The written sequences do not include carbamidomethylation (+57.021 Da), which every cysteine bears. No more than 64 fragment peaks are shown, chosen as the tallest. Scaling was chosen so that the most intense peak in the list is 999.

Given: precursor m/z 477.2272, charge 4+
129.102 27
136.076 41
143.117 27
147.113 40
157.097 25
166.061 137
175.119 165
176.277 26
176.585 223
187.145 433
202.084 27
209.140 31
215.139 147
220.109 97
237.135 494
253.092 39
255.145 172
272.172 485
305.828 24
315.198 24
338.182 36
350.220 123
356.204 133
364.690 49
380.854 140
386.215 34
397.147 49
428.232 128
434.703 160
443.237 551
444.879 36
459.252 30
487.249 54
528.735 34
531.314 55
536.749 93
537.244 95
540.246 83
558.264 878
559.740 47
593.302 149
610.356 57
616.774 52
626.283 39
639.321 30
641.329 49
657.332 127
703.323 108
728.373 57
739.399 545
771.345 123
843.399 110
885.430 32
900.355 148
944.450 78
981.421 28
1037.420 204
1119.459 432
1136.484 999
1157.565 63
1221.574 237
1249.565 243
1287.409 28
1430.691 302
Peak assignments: {"y1": 175.12, "y2": 272.17, "y3": 386.22, "y4": 443.24, "y5": 558.26, "y6": 657.33, "b2": 237.14, "b3": 350.22, "b5": 593.30, "b10": 1136.48, "b11": 1249.57, "y2-NH3": 255.15, "y6-H2O": 639.32, "b10-NH3": 1119.46, "b10-H2O++": 559.74, "b11-NH3++": 616.77, "a2": 209.14, "a11": 1221.57, "int HD": 253.09, "int GSHD": 397.15}
Candidate sequences:
1. VHLENM(+15.99)GSHDIVDGNPR | 0.99
Elemental formula: C78H124N26O28S
Calculated mass: 1904.8799 Da
Matched intensity: 55%
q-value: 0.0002
Neutral mass: 1904.880 Da
Stretches of unproven order: V1-H2, E4-N5, M6-D10

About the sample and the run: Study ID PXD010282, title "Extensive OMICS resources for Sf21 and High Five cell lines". Organisms in this study: Spodoptera frugiperda and Trichoplusia ni. Conditions of this sample: strain: High Five; material: cells; extract: tryptic peptides, high pH reversed-phase prefractionated; method: MaxQuant Andromeda peak list, HCD FTMS. Proteins were proteolysed with trypsin. Fragment peaks have been charge-reduced to 1+ wherever their charge could be determined.